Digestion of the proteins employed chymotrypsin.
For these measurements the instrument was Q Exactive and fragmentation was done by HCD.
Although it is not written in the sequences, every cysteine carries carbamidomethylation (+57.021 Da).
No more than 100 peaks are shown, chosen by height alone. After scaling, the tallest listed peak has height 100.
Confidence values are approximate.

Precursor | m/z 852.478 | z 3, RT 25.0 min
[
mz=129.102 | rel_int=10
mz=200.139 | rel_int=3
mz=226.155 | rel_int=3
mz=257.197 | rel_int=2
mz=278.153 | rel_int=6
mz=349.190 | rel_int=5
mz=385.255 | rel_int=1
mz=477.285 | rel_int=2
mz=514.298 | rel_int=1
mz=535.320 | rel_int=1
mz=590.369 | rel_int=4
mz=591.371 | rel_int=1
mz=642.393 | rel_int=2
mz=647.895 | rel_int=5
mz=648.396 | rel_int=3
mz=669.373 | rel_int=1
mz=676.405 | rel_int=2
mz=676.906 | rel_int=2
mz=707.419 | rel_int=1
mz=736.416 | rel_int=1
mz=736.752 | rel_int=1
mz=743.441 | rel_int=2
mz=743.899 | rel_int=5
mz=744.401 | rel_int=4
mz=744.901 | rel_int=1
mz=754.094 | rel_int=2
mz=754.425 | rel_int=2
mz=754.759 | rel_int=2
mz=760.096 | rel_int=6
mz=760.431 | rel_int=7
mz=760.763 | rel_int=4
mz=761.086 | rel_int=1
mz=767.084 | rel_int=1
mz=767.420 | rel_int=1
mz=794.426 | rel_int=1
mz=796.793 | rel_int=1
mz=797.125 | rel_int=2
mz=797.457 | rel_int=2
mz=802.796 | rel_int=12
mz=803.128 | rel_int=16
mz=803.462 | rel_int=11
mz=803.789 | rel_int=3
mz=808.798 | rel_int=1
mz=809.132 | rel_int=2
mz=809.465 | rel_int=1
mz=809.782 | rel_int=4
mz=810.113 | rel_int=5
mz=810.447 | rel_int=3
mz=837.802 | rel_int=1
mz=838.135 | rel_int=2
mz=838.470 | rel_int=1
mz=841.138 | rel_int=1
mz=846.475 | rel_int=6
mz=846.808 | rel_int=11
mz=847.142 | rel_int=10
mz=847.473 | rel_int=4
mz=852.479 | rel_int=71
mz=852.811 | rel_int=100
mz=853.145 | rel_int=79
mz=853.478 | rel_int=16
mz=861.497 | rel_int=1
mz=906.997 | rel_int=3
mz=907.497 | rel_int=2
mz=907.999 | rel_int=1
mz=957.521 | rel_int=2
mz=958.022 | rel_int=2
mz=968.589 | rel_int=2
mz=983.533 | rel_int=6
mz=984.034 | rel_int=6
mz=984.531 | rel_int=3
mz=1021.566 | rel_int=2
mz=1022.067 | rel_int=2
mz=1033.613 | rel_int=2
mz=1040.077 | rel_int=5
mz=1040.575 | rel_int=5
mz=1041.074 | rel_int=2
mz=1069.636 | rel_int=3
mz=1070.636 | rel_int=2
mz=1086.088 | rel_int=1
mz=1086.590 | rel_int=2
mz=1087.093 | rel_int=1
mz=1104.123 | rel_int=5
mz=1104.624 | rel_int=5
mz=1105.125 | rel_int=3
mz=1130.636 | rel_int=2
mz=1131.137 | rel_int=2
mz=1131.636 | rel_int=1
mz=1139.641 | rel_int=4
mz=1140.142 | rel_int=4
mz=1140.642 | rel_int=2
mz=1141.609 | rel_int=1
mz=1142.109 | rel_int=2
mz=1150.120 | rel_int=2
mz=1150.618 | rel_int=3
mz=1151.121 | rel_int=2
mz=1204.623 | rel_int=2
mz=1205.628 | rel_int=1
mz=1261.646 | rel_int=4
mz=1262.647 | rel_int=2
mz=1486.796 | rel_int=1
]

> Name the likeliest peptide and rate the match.
1) KKQEKTPKTPKGPSSVEDIKAKM, probability 0.99

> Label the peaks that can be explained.
278.153,y2
349.190,y3
477.285,y4
590.369,y5
1204.623,y11
1261.646,y12
1486.796,y14
743.899,y14++
794.426,y15++
906.997,y17++
957.521,y18++
1021.566,y19++
1086.088,y20++
1150.120,y21++
767.084,y21+++
809.782,y22+++
257.197,b2
129.102,b2++
385.255,b3
514.298,b4
642.393,b5
743.441,b6
968.589,b8
1069.636,b9
535.320,b9++
647.895,b11++
676.405,b12++
861.497,b16++
983.533,b18++
1040.077,b19++
1104.123,b20++
1139.641,b21++
1141.609,y21-NH3++
1130.636,b21-H2O++
846.475,p-H2O+++
846.808,p-NH3+++
852.479,p+++
200.139,int KA
226.155,int PK
591.371,y5 M+1
648.396,b11++ M+1
676.906,b12++ M+1
744.401,y14++ M+1
744.901,y14++ M+2
767.420,y21+++ M+1
810.113,y22+++ M+1
810.447,y22+++ M+2
847.142,p-NH3+++ M+1
847.473,p-NH3+++ M+2
852.811,p+++ M+1
853.145,p+++ M+2
853.478,p+++ M+3
907.497,y17++ M+1
907.999,y17++ M+2
958.022,y18++ M+1
984.034,b18++ M+1
984.531,b18++ M+2
1022.067,y19++ M+1
1040.575,b19++ M+1
1041.074,b19++ M+2
1070.636,b9 M+1
1086.590,y20++ M+1
1087.093,y20++ M+2
1104.624,b20++ M+1
1105.125,b20++ M+2
1131.137,b21-H2O++ M+1
1131.636,b21-H2O++ M+2
1140.142,b21++ M+1
1140.642,b21++ M+2
1142.109,y21-NH3++ M+1
1150.618,y21++ M+1
1151.121,y21++ M+2
1205.628,y11 M+1
1262.647,y12 M+1